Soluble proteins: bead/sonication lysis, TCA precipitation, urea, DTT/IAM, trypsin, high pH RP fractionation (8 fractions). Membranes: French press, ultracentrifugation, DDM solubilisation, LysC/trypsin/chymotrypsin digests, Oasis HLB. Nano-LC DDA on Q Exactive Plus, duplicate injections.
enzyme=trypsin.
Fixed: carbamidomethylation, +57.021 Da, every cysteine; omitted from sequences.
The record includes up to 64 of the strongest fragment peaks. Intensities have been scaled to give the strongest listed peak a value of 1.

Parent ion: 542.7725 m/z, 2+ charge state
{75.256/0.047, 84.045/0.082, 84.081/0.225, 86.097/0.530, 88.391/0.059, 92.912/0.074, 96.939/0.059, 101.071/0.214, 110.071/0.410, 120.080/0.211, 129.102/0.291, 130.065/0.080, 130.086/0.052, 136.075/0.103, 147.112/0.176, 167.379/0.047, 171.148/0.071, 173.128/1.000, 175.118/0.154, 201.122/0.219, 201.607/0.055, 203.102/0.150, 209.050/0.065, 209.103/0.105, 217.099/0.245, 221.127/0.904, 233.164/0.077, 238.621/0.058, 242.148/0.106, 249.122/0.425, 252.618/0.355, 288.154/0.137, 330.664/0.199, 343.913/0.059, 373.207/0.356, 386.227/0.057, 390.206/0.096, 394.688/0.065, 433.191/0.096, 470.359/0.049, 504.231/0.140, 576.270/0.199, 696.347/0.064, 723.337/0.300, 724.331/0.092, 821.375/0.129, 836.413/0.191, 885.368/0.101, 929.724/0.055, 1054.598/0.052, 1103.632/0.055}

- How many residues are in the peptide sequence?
  9 amino acid residues.

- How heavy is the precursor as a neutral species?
  That works out to 1083.530 Da: (m/z − 1.00728) × 2.

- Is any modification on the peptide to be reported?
  The answer is no.

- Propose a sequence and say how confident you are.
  {"TFLFGESQR": "high"}

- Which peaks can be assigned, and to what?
  84.045: immonium E-H2O
86.097: immonium L/I
101.071: immonium Q
120.080: immonium F
175.118: y1
221.127: a2
249.122: b2
390.206: y3
576.270: y5
723.337: y6
836.413: y7

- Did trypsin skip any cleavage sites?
  Count: 0.

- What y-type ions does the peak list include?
  y1, y3, y5, y6 and y7.